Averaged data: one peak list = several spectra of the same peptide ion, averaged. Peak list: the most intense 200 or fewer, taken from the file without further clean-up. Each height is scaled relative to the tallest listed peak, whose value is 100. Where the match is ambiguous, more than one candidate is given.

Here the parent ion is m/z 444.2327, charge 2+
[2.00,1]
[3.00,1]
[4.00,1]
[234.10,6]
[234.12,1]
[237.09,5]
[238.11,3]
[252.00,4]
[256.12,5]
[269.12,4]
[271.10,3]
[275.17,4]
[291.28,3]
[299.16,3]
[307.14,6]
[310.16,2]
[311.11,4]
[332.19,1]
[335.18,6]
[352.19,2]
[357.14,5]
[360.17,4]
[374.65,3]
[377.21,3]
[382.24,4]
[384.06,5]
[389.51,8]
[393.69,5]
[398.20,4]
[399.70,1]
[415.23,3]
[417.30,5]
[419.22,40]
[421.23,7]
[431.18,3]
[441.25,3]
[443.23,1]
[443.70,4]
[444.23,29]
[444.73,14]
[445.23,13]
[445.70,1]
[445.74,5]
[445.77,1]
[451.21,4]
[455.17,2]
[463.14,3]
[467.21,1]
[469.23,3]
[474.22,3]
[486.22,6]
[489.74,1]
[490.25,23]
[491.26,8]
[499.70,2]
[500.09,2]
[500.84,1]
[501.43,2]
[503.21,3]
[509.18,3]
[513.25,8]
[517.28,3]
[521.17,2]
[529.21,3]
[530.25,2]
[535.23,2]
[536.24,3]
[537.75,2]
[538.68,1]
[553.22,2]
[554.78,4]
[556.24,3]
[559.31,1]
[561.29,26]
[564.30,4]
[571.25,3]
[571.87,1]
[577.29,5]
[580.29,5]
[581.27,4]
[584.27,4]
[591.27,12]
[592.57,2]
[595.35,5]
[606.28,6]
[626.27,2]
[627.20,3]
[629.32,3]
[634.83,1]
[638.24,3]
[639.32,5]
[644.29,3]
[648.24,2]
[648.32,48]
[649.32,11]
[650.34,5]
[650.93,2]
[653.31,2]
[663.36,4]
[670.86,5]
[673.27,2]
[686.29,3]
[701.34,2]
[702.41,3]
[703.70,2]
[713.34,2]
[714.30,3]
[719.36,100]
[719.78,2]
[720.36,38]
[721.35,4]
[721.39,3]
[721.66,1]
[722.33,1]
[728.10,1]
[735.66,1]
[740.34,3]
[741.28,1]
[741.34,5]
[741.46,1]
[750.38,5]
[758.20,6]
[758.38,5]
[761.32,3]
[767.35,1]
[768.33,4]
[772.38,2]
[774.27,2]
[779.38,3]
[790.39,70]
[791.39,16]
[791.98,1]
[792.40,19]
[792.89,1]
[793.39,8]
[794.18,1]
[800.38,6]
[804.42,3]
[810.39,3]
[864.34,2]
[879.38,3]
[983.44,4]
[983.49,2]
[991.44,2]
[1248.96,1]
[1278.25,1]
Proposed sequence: PAASAASGGAK
Posterior probability: 99%
Mods: none
Theoretical neutral mass: 886.4508 Da
Share of listed intensity explained: 54%
Residues whose order the peaks leave open: G9-A10
Explained peaks:
275.17  y3
332.19  y4
419.22  y5
490.25  y6
561.29  y7
648.32  y8
719.36  y9
790.39  y10
398.20  b5
469.23  b6
741.34  b10
701.34  y9-H2O
772.38  y10-H2O
451.21  b6-H2O
713.34  a10
444.23  prec²⁺
444.73  prec²⁺ 13C
445.23  prec²⁺ 13C2
445.74  prec²⁺ 13C3
649.32  y8 13C
720.36  y9 13C
791.39  y10 13C

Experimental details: Sample source (organism): Zea mays. Fragmentation mode: CID.